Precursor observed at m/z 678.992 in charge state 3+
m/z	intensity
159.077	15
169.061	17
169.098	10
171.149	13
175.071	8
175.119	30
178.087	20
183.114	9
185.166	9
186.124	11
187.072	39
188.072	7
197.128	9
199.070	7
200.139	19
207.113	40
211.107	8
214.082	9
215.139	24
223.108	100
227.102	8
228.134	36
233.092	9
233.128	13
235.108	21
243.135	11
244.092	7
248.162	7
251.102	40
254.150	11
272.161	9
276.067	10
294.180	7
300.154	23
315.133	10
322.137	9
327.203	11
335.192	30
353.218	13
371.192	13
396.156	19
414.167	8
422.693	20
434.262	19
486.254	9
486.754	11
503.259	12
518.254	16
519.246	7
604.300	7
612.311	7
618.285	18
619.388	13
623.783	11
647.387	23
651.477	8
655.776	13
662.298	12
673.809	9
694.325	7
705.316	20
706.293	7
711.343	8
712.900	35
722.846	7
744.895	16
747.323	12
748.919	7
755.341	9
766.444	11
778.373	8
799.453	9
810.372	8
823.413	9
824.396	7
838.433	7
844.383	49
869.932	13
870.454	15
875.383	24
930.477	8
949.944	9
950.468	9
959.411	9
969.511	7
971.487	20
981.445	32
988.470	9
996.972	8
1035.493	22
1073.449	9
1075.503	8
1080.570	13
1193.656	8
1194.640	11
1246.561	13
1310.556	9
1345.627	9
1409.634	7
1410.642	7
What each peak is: a2 = 159.08 | b2-H2O = 169.06 | b2 = 187.07 | a3 = 272.16 | y2 = 294.18 | b3 = 300.15 | y8-CH4SO 2+ = 486.25 | y8-CH4SO 2+ isotope = 486.75 | y8 2+ = 518.25 | y10-CH4SO 2+ = 623.78 | y10 2+ = 655.78 | y11 2+ = 705.32 | y13-NH3 2+ = 810.37 | y6 = 823.41 | y8 = 1035.49 | y10-CH4SO = 1246.56 | y10 = 1310.56 | y11-CH4SO = 1345.63 | y11 = 1409.63 | y11 isotope = 1410.64
Match: EGLVQVVC(+57.02)DPDRPEM(+15.99)FK - 0.90
PTMs: carbamidomethylation on C8 and oxidation on M15; Elemental formula: C87H139N23O29S2; Matched intensity: 19%; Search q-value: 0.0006; Source protein: Aspartate--tRNA(Asp/Asn) ligase (aspS, Q1LRG2); Protein positions: 45-61; Species: Cupriavidus metallidurans; Precursor neutral mass: 2033.954 Da

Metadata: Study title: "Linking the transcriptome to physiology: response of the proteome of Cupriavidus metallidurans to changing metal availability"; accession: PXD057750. Sample from Cupriavidus metallidurans CH34. Conditions of this sample: medium: Tris-buffered mineral salt medium with sodium gluconate. Protein cleavage by trypsin. Instrument: Orbitrap Exploris 480, HCD.